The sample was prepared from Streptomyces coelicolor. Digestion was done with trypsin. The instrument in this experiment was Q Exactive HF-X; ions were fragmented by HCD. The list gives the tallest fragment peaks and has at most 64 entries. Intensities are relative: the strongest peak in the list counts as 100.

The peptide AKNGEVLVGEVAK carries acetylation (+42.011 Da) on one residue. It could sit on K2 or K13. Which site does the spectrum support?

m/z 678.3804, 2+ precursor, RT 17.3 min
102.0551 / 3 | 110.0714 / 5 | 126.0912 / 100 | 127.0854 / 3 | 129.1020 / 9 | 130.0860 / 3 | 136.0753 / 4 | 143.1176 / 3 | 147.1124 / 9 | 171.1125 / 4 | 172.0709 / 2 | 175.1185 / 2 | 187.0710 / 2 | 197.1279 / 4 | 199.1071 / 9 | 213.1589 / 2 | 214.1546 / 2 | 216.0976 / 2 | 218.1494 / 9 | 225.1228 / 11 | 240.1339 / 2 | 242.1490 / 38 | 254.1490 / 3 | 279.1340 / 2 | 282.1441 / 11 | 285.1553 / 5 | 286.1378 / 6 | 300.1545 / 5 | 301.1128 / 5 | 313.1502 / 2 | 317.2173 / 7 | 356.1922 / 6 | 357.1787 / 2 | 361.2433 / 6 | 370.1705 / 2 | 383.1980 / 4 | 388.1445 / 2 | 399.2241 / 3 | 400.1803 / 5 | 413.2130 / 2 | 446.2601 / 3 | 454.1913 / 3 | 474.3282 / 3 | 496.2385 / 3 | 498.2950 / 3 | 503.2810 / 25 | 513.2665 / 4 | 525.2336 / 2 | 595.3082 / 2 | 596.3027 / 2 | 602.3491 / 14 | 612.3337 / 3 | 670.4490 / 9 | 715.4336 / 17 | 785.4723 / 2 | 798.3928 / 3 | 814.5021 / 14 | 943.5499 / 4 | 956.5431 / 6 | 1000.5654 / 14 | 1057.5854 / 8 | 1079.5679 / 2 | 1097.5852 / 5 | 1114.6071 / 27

The signal assigned to b2+ at 242.1490, y5+ at 503.2810 and y11+ at 1114.6071 is compatible with K2 and not with K13. The modification lies on K2, hence AK[+42.0106]NGEVLVGEVAK.

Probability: 99%
Assignments: 102.0551 is immonium E | 126.0912 is immonium K(ac)-NH3 | 129.1020 is y1-H2O+ | 130.0860 is y1-NH3+ | 143.1176 is immonium K(ac) | 147.1124 is y1+ | 171.1125 is int. VA | 172.0709 is int. NG | 187.0710 is int. GE | 213.1589 is int. VL | 214.1546 is a2+ | 218.1494 is y2+ | 225.1228 is b2-NH3+ | 242.1490 is b2+ | 282.1441 is int. EVA-H2O | 285.1553 is int. K[+42.0106]N | 286.1378 is int. GEV | 300.1545 is int. EVA | 301.1128 is int. NGE | 317.2173 is y3+ | 356.1922 is b3+ | 357.1787 is int. GEVA | 399.2241 is int. GEVL | 400.1803 is int. NGEV | 413.2130 is b4+ | 446.2601 is y4+ | 503.2810 is y5+ | 525.2336 is b5-NH3+ | 602.3491 is y6+ | 715.4336 is y7+ | 814.5021 is y8+ | 943.5499 is y9+ | 1000.5654 is y10+ | 1097.5852 is y11-NH3+ | 1114.6071 is y11+